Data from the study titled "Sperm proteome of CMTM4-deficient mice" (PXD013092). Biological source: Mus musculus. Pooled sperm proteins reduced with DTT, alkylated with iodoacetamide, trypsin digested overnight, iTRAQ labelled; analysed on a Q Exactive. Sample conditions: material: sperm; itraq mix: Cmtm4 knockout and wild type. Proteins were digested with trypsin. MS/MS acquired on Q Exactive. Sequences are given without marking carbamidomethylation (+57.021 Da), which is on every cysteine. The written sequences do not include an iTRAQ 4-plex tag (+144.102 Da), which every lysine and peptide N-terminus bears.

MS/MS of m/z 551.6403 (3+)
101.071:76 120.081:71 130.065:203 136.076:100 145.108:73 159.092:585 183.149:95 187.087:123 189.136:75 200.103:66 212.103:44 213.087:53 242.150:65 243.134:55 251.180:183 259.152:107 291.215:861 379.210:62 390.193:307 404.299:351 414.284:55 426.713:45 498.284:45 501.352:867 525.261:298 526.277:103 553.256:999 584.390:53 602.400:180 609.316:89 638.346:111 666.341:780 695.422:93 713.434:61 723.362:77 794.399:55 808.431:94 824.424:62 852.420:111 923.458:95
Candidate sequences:
#1 NMYIWAQTPIK, 99%
Calculated monoisotopic mass: 1651.9000 Da; Precursor mass error: -0.5 ppm; Backbone bonds with an ion: 10 of 10; Precursor neutral mass: 1651.899 Da; Order not shown by the fragments: none
Marked peaks: 291.215 y_1 | 404.299 y_2 | 501.352 y_3 | 251.180 y_3^2 | 602.400 y_4 | 259.152 b_1 | 390.193 b_2 | 553.256 b_3 | 666.341 b_4 | 852.420 b_5 | 923.458 b_6 | 584.390 y_4-H2O | 713.434 y_5-NH3 | 525.261 a_3 | 638.346 a_4 | 824.424 a_5 | 200.103 int(AQ) | 101.071 Imm-Q | 136.076 Imm-Y | 159.092 Imm-W | 145.108 whole tag